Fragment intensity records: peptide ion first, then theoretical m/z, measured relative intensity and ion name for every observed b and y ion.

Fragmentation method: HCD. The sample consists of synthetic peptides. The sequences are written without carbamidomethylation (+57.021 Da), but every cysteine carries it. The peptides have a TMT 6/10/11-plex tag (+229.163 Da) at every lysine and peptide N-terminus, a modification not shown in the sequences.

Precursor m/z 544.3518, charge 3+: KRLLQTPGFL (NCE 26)
132.102 20 y1
279.170 14 y2
433.245 13 y4
485.352 2 b4^2
534.292 2 y5
549.382 9 b5^2
599.905 36 b6^2
676.943 100 b8^2
750.477 62 b9^2

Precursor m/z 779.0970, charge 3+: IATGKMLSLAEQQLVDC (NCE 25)
179.048 48 y1
294.075 100 y2
393.144 20 y3
506.228 12 y4
587.375 16 b7^2
630.891 12 b8^2
687.433 32 b9^2
722.952 40 b10^2
787.473 40 b11^2
851.502 40 b12^2
915.532 84 b13^2
972.074 80 b14^2
1021.608 88 b15^2
1079.121 20 b16^2

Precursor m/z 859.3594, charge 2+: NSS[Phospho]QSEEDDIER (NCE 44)
175.119 100 y1
304.162 12 y2
344.213 43 b1
417.246 78 y3
431.245 15 b2
532.273 46 y4
647.299 9 y5
776.342 7 y6
992.417 5 y8